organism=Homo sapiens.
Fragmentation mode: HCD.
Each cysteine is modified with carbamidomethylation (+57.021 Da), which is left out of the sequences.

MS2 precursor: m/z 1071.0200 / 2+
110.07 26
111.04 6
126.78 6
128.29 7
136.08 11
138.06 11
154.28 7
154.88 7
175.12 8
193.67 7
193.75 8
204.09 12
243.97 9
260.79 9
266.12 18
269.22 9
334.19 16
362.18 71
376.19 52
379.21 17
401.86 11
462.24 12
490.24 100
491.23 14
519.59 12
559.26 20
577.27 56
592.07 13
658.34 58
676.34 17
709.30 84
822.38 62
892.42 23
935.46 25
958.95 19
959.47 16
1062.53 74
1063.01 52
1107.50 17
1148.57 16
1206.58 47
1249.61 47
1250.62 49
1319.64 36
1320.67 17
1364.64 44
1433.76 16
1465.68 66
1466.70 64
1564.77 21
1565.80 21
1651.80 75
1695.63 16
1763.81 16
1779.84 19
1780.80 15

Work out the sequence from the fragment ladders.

A precursor at m/z 1071.0200 with charge 2+ means a neutral mass of 2140.025 Da.

y ladder, read from the C-terminal end, beginning with water plus a proton (19.018):
y1 175.12: +156.10 = R
y3 376.19: +201.07 = a mass that would fit N + S
y4 491.23: +115.04 = D
y6 709.30: +218.07 = a mass that would fit A + M(+15.99), or M + S
y7 822.38: +113.08 = L/I
y8 935.46: +113.08 = L/I
y10 1148.57: +213.11 = a mass that would fit G + R, or N + V
y11 1249.61: +101.04 = T
y12 1364.64: +115.03 = D
y13 1465.68: +101.04 = T
y ion 1779.84: +314.16 = a mass that would fit K + W
Delta (MH+ - last y): 361.19 = residues not identified by this step

b ladder as read from the N-terminus, with a proton (1.007) as the base:
b ion 362.18: +361.17 = residues not identified by this step
b ion 490.24: +128.06 = Q
b ion 577.27: +87.03 = S
b ion 676.34: +99.07 = V
b ion 892.42: +216.08 = a mass that would fit D + T, or E + S
b ion 1107.50: +215.08 = a mass that would fit N + T, or Q + S
b ion 1206.58: +99.08 = V

b 1107.50 plus y 1148.57 differs from the neutral mass plus two protons by 114.03 = N

Together the steps give <361.17>QSVTDTNVLL<218.07>D<201.07>R, with each open stretch written as its mass. Each L may be isoleucine.

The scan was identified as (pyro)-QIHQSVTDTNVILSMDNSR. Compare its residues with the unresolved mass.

- (pyro)-QIH: calculated 361.175, observed 361.17
- SM: calculated 218.073, observed 218.07
- NS: calculated 201.075, observed 201.07
The whole peptide comes to 2140.022 Da, against 2140.025 measured.

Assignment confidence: 99%
Peak labels:
175.12  y1
376.19  y3
491.23  y4
709.30  y6
822.38  y7
935.46  y8
1148.57  y10
1249.61  y11
1364.64  y12
1465.68  y13
1564.77  y14
1651.80  y15
1779.84  y16
958.95  y17 2+
362.18  b3
490.24  b4
577.27  b5
676.34  b6
892.42  b8
1107.50  b10
1206.58  b11
1319.64  b12
559.26  b5-H2O
658.34  b6-H2O
334.19  a3
462.24  a4
1062.53  precursor-NH3 2+
266.12  internal HQ
379.21  internal IHQ
110.07  imm(H)
1250.62  y11 M+1